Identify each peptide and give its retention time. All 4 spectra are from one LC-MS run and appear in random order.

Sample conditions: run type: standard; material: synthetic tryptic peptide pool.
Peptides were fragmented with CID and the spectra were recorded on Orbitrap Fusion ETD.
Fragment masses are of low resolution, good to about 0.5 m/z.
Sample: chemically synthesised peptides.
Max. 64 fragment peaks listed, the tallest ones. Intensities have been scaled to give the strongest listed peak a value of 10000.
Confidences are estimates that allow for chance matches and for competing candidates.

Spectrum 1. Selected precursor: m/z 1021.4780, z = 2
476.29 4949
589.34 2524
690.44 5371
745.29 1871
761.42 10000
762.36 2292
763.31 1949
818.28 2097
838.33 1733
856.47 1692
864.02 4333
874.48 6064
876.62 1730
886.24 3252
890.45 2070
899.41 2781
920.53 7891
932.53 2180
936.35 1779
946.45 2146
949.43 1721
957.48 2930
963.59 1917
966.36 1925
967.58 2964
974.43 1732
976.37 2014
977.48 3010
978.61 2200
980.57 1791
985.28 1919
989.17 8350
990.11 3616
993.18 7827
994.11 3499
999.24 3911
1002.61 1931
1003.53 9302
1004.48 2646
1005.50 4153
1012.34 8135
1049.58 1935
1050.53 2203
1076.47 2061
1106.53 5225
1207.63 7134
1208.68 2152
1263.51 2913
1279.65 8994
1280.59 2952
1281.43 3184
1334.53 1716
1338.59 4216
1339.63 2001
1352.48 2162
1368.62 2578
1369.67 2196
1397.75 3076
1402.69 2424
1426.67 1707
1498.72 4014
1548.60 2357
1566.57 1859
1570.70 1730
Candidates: {"DSLGGNC(cam)MTTMIATLSLEK": "very likely"}
Ion assignments:
476.29 4949 [y4]
589.34 2524 [y5]
690.44 5371 [y6]
745.29 1871 [unknown]
761.42 10000 [y7]
762.36 2292 [y7 iso1]
763.31 1949 [unknown]
818.28 2097 [b8-NH3]
838.33 1733 [unknown]
856.47 1692 [y8-H2O]
864.02 4333 [y16++]
874.48 6064 [y8]
876.62 1730 [unknown]
886.24 3252 [unknown]
890.45 2070 [unknown]
899.41 2781 [unknown]
920.53 7891 [y17++]
932.53 2180 [unknown]
936.35 1779 [b9]
946.45 2146 [unknown]
949.43 1721 [unknown]
957.48 2930 [unknown]
963.59 1917 [unknown]
966.36 1925 [unknown]
967.58 2964 [unknown]
974.43 1732 [unknown]
976.37 2014 [unknown]
977.48 3010 [unknown]
978.61 2200 [unknown]
980.57 1791 [unknown]
985.28 1919 [unknown]
989.17 8350 [unknown]
990.11 3616 [unknown]
993.18 7827 [unknown]
994.11 3499 [unknown]
999.24 3911 [unknown]
1002.61 1931 [unknown]
1003.53 9302 [unknown]
1004.48 2646 [unknown]
1005.50 4153 [y9]
1012.34 8135 [p-H2O++]
1049.58 1935 [unknown]
1050.53 2203 [unknown]
1076.47 2061 [unknown]
1106.53 5225 [y10]
1207.63 7134 [y11]
1208.68 2152 [y11 iso1]
1263.51 2913 [b12-H2O]
1279.65 8994 [unknown]
1280.59 2952 [unknown]
1281.43 3184 [b12]
1334.53 1716 [b13-H2O]
1338.59 4216 [y12]
1339.63 2001 [y12 iso1]
1352.48 2162 [b13]
1368.62 2578 [unknown]
1369.67 2196 [unknown]
1397.75 3076 [unknown]
1402.69 2424 [unknown]
1426.67 1707 [unknown]
1498.72 4014 [y13]
1548.60 2357 [b15-H2O]
1566.57 1859 [b15]
1570.70 1730 [unknown]
Elution time: 53.1 minutes

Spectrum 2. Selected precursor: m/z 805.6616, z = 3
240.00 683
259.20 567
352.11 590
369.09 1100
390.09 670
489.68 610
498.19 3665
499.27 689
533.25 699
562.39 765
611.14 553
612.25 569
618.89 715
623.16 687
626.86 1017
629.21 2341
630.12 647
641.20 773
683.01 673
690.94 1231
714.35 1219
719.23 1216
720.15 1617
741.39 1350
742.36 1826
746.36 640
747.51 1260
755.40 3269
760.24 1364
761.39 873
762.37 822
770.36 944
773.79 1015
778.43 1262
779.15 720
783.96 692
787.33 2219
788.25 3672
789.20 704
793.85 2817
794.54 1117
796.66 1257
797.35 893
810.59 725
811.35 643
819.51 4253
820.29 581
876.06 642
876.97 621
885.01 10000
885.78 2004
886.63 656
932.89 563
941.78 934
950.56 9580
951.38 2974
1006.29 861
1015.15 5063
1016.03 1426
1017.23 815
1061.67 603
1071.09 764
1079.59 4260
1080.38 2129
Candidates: {"EQEEMMQEQEEKM(ox)GEQEEK": "near certain"}
Ion assignments:
240.00 683 [b2-H2O]
259.20 567 [unknown]
352.11 590 [unknown]
369.09 1100 [b3-H2O]
390.09 670 [unknown]
489.68 610 [unknown]
498.19 3665 [unknown]
499.27 689 [unknown]
533.25 699 [y4]
562.39 765 [y9++]
611.14 553 [unknown]
612.25 569 [unknown]
618.89 715 [unknown]
623.16 687 [unknown]
626.86 1017 [y10++]
629.21 2341 [b5-H2O]
630.12 647 [unknown]
641.20 773 [unknown]
683.01 673 [unknown]
690.94 1231 [y11++]
714.35 1219 [unknown]
719.23 1216 [y6]
720.15 1617 [y17+++]
741.39 1350 [unknown]
742.36 1826 [unknown]
746.36 640 [y12-H2O++]
747.51 1260 [unknown]
755.40 3269 [y12++]
760.24 1364 [b6-H2O]
761.39 873 [b6-H2O iso1]
762.37 822 [unknown]
770.36 944 [unknown]
773.79 1015 [unknown]
778.43 1262 [b6]
779.15 720 [unknown]
783.96 692 [unknown]
787.33 2219 [unknown]
788.25 3672 [unknown]
789.20 704 [unknown]
793.85 2817 [unknown]
794.54 1117 [unknown]
796.66 1257 [unknown]
797.35 893 [unknown]
810.59 725 [unknown]
811.35 643 [unknown]
819.51 4253 [y13++]
820.29 581 [unknown]
876.06 642 [unknown]
876.97 621 [unknown]
885.01 10000 [y14++]
885.78 2004 [unknown]
886.63 656 [unknown]
932.89 563 [b15-H2O++]
941.78 934 [unknown]
950.56 9580 [y15++]
951.38 2974 [unknown]
1006.29 861 [unknown]
1015.15 5063 [y16++]
1016.03 1426 [unknown]
1017.23 815 [unknown]
1061.67 603 [unknown]
1071.09 764 [unknown]
1079.59 4260 [y17++]
1080.38 2129 [unknown]
Elution time: 19.0 minutes

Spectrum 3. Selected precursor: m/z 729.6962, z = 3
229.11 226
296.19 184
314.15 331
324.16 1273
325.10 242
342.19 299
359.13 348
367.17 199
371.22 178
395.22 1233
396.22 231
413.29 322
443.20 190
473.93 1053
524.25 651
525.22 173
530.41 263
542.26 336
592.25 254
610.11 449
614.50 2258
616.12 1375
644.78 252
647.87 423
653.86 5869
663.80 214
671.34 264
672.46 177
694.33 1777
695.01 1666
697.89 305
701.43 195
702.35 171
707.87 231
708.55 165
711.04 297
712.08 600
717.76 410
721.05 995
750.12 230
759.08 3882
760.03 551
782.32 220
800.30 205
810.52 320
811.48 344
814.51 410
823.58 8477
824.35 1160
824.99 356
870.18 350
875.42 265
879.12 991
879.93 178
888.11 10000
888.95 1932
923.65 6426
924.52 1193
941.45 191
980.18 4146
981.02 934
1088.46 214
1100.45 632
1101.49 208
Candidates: {"EVLAEEEC(cam)PALGTQERLSR": "near certain"}
Ion assignments:
229.11 226 [b2]
296.19 184 [unknown]
314.15 331 [a3]
324.16 1273 [b3-H2O]
325.10 242 [unknown]
342.19 299 [b3]
359.13 348 [unknown]
367.17 199 [unknown]
371.22 178 [unknown]
395.22 1233 [b4-H2O or y6++]
396.22 231 [unknown]
413.29 322 [b4]
443.20 190 [unknown]
473.93 1053 [y8++]
524.25 651 [b5-H2O]
525.22 173 [b5-H2O iso1]
530.41 263 [y9++]
542.26 336 [b5]
592.25 254 [unknown]
610.11 449 [unknown]
614.50 2258 [y11++]
616.12 1375 [y16+++]
644.78 252 [unknown]
647.87 423 [unknown]
653.86 5869 [y17+++]
663.80 214 [unknown]
671.34 264 [b6]
672.46 177 [unknown]
694.33 1777 [y12++]
695.01 1666 [unknown]
697.89 305 [unknown]
701.43 195 [unknown]
702.35 171 [unknown]
707.87 231 [unknown]
708.55 165 [unknown]
711.04 297 [unknown]
712.08 600 [unknown]
717.76 410 [unknown]
721.05 995 [unknown]
750.12 230 [unknown]
759.08 3882 [y13++]
760.03 551 [unknown]
782.32 220 [b7-H2O]
800.30 205 [b7]
810.52 320 [unknown]
811.48 344 [unknown]
814.51 410 [unknown]
823.58 8477 [y14++]
824.35 1160 [unknown]
824.99 356 [unknown]
870.18 350 [unknown]
875.42 265 [unknown]
879.12 991 [y15-H2O++]
879.93 178 [unknown]
888.11 10000 [y15++]
888.95 1932 [unknown]
923.65 6426 [y16++]
924.52 1193 [unknown]
941.45 191 [unknown]
980.18 4146 [y17++]
981.02 934 [unknown]
1088.46 214 [unknown]
1100.45 632 [unknown]
1101.49 208 [unknown]
Elution time: 30.3 minutes

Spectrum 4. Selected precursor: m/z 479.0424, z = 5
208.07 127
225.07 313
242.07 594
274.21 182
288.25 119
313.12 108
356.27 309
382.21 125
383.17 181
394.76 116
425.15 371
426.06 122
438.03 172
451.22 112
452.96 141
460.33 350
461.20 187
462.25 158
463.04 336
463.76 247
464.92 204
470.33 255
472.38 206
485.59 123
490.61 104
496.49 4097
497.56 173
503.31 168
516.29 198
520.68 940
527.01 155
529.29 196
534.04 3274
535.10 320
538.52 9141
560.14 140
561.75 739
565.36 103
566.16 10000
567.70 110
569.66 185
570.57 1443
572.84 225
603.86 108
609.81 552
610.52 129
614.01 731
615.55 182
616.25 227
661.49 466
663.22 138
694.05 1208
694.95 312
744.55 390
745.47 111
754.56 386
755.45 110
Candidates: {"IQAPHEDLTC(cam)C(cam)PQRFLHLR": "near certain"}
Ion assignments:
208.07 127 [unknown]
225.07 313 [b2-NH3]
242.07 594 [b2]
274.21 182 [unknown]
288.25 119 [unknown]
313.12 108 [unknown]
356.27 309 [unknown]
382.21 125 [unknown]
383.17 181 [unknown]
394.76 116 [unknown]
425.15 371 [y3]
426.06 122 [y3 iso1]
438.03 172 [unknown]
451.22 112 [unknown]
452.96 141 [unknown]
460.33 350 [unknown]
461.20 187 [unknown]
462.25 158 [unknown]
463.04 336 [unknown]
463.76 247 [unknown]
464.92 204 [unknown]
470.33 255 [unknown]
472.38 206 [unknown]
485.59 123 [unknown]
490.61 104 [unknown]
496.49 4097 [y11+++]
497.56 173 [unknown]
503.31 168 [unknown]
516.29 198 [unknown]
520.68 940 [unknown]
527.01 155 [unknown]
529.29 196 [unknown]
534.04 3274 [y8++]
535.10 320 [unknown]
538.52 9141 [y4]
560.14 140 [unknown]
561.75 739 [unknown]
565.36 103 [unknown]
566.16 10000 [unknown]
567.70 110 [unknown]
569.66 185 [unknown]
570.57 1443 [unknown]
572.84 225 [unknown]
603.86 108 [unknown]
609.81 552 [unknown]
610.52 129 [unknown]
614.01 731 [y9++]
615.55 182 [unknown]
616.25 227 [unknown]
661.49 466 [unknown]
663.22 138 [unknown]
694.05 1208 [y10++]
694.95 312 [unknown]
744.55 390 [y11++]
745.47 111 [unknown]
754.56 386 [unknown]
755.45 110 [unknown]
Elution time: 34.3 minutes